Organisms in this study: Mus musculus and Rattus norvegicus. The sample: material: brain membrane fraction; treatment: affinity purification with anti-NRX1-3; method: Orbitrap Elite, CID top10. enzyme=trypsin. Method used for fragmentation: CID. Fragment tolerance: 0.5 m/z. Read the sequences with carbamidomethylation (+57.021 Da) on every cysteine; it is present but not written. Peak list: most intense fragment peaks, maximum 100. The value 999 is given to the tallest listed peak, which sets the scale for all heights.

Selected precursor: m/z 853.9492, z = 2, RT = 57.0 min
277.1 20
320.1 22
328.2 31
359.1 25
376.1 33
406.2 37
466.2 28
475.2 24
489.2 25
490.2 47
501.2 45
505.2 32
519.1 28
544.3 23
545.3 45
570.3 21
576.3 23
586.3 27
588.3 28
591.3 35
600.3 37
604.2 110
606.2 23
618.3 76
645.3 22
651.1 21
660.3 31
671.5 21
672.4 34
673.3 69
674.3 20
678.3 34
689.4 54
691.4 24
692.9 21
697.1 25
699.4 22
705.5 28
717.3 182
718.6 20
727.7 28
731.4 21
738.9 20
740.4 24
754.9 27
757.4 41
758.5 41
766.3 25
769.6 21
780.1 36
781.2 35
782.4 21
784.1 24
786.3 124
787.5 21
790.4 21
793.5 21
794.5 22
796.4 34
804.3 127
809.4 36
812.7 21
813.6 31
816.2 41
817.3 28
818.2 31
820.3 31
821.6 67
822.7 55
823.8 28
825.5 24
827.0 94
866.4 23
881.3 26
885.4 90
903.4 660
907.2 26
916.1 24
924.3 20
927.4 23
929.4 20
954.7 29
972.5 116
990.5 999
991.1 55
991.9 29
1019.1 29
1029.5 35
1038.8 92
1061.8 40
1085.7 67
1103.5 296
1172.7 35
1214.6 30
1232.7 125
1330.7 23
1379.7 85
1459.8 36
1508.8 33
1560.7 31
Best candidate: VVEFEISPQSTLETK [99%]
Elemental formula: C76H123N17O27
Precursor mass error: +3.8 ppm
Share of listed intensity explained: 60%
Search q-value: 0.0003
From protein: Neurexophilin-2 (Nxph2, Q61199)
Location: 163-177
Peak identities: 490.2 y4, 591.3 y5, 678.3 y6, 903.4 y8, 990.5 y9, 1103.5 y10, 1232.7 y11, 1379.7 y12, 1508.8 y13, 328.2 b3, 475.2 b4, 604.2 b5, 717.3 b6, 804.3 b7, 1029.5 b9, 1330.7 b12, 1459.8 b13, 1560.7 b14, 660.3 y6-H2O, 885.4 y8-H2O, 972.5 y9-H2O, 1214.6 y11-H2O, 586.3 b5-H2O, 699.4 b6-H2O, 786.3 b7-H2O, 576.3 a5, 689.4 a6, 787.5 b7-H2O isotope